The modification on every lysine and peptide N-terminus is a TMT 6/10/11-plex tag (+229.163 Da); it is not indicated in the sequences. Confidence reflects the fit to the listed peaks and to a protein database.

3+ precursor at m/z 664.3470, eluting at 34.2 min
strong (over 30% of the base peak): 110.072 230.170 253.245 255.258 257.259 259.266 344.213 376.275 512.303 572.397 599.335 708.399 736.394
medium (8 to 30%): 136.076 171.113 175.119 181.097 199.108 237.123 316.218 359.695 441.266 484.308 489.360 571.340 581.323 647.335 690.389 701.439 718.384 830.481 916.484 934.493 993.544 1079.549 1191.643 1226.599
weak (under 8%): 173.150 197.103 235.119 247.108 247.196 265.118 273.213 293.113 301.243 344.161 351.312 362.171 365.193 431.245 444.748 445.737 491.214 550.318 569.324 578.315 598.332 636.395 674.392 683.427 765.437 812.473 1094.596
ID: NPASHPTYEEM[Oxidation]IK (near certain)
Calculated mass: 1990.0236 Da
Error: -2.2 ppm
Intensity explained: 72%
Backbone bonds with an ion: 10 of 12
Residues whose order the peaks leave open: P6-T7, Y8-E9
Interpreted peaks:
  376.275 y1
  489.360 y2
  636.395 y3
  765.437 y4
  344.213 b1
  441.266 b2
  512.303 b3
  599.335 b4
  736.394 b5
  934.493 b7
  1226.599 b9
  572.397 y3-CH4SO
  701.439 y4-CH4SO
  830.481 y5-CH4SO
  993.544 y6-CH4SO
  1094.596 y7-CH4SO
  1191.643 y8-CH4SO
  581.323 b4-H2O
  718.384 b5-H2O
  359.695 b5-H2O++
  916.484 b7-H2O
  1079.549 b8-H2O
  316.218 a1
  484.308 a3
  571.340 a4
  708.399 a5
  171.113 internal PT-CO
  181.097 internal PT-H2O
  199.108 internal PT
  235.119 internal HP
  237.123 internal TY-CO
  247.108 internal TY-H2O
  265.118 internal TY
  293.113 internal YE
  344.161 internal PTY-H2O
  362.171 internal PTY
  491.214 internal PTYE
  110.072 imm(H)
  136.076 imm(Y)
  230.170 intact tag

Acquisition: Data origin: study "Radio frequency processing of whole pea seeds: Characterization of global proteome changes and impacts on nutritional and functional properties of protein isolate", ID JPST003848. organism=Lathyrus oleraceus subsp. oleraceus. Sample details: material: seed protein isolate. Digested with trypsin. Data were collected on Q Exactive.